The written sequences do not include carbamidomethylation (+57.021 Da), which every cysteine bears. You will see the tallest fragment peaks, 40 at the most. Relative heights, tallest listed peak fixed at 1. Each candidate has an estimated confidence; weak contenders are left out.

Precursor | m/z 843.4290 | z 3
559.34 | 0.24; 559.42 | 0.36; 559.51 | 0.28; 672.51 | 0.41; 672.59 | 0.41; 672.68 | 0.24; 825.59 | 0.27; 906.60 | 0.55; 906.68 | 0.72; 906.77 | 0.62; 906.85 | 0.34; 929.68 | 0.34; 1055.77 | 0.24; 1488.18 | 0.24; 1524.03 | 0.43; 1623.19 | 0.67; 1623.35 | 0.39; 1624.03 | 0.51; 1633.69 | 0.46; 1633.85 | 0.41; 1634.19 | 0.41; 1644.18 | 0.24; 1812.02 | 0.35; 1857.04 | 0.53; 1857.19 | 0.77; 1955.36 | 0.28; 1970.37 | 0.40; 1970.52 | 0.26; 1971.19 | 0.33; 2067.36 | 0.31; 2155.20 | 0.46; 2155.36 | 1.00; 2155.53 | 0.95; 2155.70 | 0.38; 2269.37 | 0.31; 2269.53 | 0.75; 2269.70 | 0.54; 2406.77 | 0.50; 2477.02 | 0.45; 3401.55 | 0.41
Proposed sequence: LLSFLSSTGQEACEVAYINALNK
Reliability: 0.90
Mass error: +0.9 ppm
Protein match: Pyruvate dehydrogenase E1 component subunit alpha (pdhA, A0AAE2EIG2)
Position in protein: 64-86
Order taken from the database: L1-L5, S6-E14, A16-Y17, N19-A20, L21-K23
Matched peaks:
m/z 559.42: y5
m/z 672.59: y6
m/z 906.77: y8
m/z 1524.03: b14
m/z 1623.19: y14 or b15
m/z 1857.19: b17
m/z 1955.36: y18
m/z 1970.37: b18
m/z 2155.36: b20

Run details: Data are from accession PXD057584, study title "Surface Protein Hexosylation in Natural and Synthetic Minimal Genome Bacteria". The study's record names Mycoplasmoides genitalium G37 and Mycoplasma mycoides subsp. capri str. GM12. Experimental condition: strain: JCVI-Syn3A; material: membrane-enriched cell fraction; genotype: synthetic minimal genome; medium: SP4 medium with 3 mg/mL maltose; time: stationary phase; extract: trypsin/Lys-C digest, C18 cleanup. Digestion of the proteins employed trypsin. Tandem mass spectra were obtained on LTQ Orbitrap Velos Pro. MS2 resolution: low (0.5 m/z tolerance).